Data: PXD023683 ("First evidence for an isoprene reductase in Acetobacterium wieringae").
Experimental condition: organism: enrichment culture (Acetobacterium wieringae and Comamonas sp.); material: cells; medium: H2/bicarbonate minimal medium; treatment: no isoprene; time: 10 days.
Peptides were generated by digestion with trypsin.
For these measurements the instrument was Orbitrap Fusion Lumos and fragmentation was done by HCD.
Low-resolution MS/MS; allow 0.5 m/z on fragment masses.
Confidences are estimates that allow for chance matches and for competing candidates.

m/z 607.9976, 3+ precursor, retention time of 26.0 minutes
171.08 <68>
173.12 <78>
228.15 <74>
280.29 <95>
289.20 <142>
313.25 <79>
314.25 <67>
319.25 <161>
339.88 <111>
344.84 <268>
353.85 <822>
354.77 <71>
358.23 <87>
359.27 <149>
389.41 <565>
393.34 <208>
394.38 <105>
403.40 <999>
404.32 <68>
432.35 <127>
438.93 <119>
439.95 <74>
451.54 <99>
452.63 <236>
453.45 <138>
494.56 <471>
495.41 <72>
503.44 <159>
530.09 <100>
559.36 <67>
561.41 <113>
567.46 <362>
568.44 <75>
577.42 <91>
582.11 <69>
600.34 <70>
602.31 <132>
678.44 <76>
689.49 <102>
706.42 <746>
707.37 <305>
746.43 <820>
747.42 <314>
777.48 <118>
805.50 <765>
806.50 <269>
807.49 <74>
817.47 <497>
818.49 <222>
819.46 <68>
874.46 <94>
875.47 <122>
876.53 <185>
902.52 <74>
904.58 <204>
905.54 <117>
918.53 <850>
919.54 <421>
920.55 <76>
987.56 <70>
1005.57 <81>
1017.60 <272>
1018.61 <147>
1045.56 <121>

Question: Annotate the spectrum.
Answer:
- 228.15: a2
- 289.20: b5²⁺
- 319.25: y3
- 353.85: b6²⁺
- 393.34: b3
- 403.40: b7²⁺
- 432.35: y4
- 494.56: b9-H2O²⁺
- 503.44: b9²⁺
- 561.41: y5
- 567.46: b11²⁺
- 577.42: b5
- 602.31: prec-H2O³⁺
- 678.44: a6
- 689.49: y6
- 706.42: b6
- 707.37: b6 isotope
- 746.43: y7
- 747.42: y7 isotope
- 777.48: a7
- 805.50: b7
- 806.50: b7 isotope
- 817.47: y8
- 818.49: y8 isotope
- 904.58: b8
- 905.54: b8 isotope
- 918.53: y9
- 919.54: y9 isotope
- 987.56: b9-H2O
- 1005.57: b9
- 1017.60: y10
- 1018.61: y10 isotope

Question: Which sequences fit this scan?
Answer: VRHPSEVVTAGQEITAK
Match confidence: 0.99

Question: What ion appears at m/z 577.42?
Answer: The ion observed at m/z 577.42 is b5. It represents the first 5 residues (VRHPS), charge 1+.

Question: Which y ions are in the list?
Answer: y3, y4, y5, y6, y7, y8, y9 and y10.

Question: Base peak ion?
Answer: The annotation at m/z 403.40 is b7²⁺, which stands for the first 7 residues (VRHPSEV), charge 2+.

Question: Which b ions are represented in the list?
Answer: b3, b5, b6, b7, b8, b9 and b11.